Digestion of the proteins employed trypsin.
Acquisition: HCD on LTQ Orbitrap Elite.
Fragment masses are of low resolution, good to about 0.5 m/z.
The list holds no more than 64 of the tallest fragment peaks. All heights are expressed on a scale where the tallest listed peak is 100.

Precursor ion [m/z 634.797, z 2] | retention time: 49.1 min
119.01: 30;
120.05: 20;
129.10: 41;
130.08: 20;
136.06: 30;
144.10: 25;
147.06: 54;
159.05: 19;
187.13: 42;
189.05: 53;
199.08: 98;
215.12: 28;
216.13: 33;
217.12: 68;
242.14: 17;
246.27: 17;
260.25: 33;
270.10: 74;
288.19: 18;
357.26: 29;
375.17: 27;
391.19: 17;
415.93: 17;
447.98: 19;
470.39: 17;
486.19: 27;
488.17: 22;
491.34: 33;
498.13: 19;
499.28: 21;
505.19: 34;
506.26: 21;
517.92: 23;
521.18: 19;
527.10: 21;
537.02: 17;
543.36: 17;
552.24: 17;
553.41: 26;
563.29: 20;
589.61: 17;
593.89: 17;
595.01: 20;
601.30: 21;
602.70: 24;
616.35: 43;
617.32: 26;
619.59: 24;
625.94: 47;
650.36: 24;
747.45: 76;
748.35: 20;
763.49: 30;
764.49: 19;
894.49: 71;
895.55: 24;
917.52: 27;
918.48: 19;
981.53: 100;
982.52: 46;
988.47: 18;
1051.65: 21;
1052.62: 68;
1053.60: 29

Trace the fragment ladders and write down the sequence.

The neutral mass is 1267.579 Da for the 2+ precursor at m/z 634.797.

For the y series, read from the C-terminus and start from water plus a proton (19.018):
y1 147.06: +128.04 = K/Q
y2 260.25: +113.19 = L/I
y4 521.18: +260.93 = possibly F + N, or M(+15.99) + N (order not shown)
y5 650.36: +129.18 = E
y6 763.49: +113.13 = L/I
y7 894.49: +131.00 = M
y8 981.53: +87.04 = S
y9 1052.62: +71.09 = A
Spacing between the final y ion and MH+: 215.97 = possibly C + L/I, or D + T, or E + S (order not shown)

From a start of one proton (1.007), the b ions read from the N-terminal end:
b2 217.12: +216.11 = possibly C + L/I, or D + T, or E + S (order not shown)
b3 288.19: +71.07 = A
b4 375.17: +86.98 = S

Combined: [216.11 Da]ASMLE[260.93 Da]L(K/Q). These steps give only the mass of each gap. Any L could be I.

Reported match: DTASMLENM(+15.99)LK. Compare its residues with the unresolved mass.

DT accounts for the 216.11 gap (calc. 216.075).
NM(+15.99) accounts for the 260.93 gap (calc. 261.078).
Peptide mass: 1267.579 Da (calculated).

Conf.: probable, 85%
Other possibilities: DTASM(+15.99)LENMLK, outside chance, 10%
Marked peaks under the best match:
129.10	y1-H2O
147.06	y1
189.05	a2
199.08	b2-H2O
217.12	b2
242.14	y2-H2O
260.25	y2
270.10	b3-H2O
288.19	b3
357.26	b4-H2O
375.17	b4
447.98	y7++
488.17	b5-H2O
491.34	y8++
521.18	y4
527.10	y9++
601.30	b6-H2O
625.94	prec-H2O++
650.36	y5
763.49	y6
764.49	y6 isotope
894.49	y7
895.55	y7 isotope
981.53	y8
982.52	y8 isotope
1052.62	y9
1053.60	y9 isotope